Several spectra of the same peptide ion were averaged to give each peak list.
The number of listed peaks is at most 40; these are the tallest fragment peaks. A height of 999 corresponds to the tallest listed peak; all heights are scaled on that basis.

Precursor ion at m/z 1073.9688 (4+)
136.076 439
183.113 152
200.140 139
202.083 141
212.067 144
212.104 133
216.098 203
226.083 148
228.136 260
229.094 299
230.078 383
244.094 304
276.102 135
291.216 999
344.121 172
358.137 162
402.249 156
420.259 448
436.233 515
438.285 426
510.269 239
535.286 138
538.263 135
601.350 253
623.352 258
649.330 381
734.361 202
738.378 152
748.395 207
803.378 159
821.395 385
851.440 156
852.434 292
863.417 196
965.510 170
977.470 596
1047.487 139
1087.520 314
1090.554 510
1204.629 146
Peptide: (itraq4)-YQPSNSPENNFNDM(ox)NNMDTDINENMIINDVNDEK(itraq4)
Chance of being right: 30%
Close rivals: (itraq4)-YQPSNSPENNFNDMNNM(ox)DTDINENMIINDVNDEK(itraq4), 30%; (itraq4)-YQPSNSPENNFNDMNNMDTDINENM(ox)IINDVNDEK(itraq4), 30%
The peaks do not settle the modification site.
Annotated peaks (best match):
136.076 → Y immonium
200.140 → int. IN-CO
202.083 → int. SN
216.098 → int. EN-CO
226.083 → int. EN-H2O
228.136 → int. IN
229.094 → int. NN
230.078 → int. ND
244.094 → int. EN
291.216 → y1+
358.137 → int. ENN
402.249 → y2-H2O+
420.259 → y2+
436.233 → b2+
535.286 → y3+
649.330 → y4+
734.361 → b5+
748.395 → y5+
803.378 → b6-H2O+
821.395 → b6+
977.470 → y7+
1047.487 → b8+
1090.554 → y8+

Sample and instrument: Taxonomy: Plasmodium falciparum. The spectra were recorded with HCD fragmentation.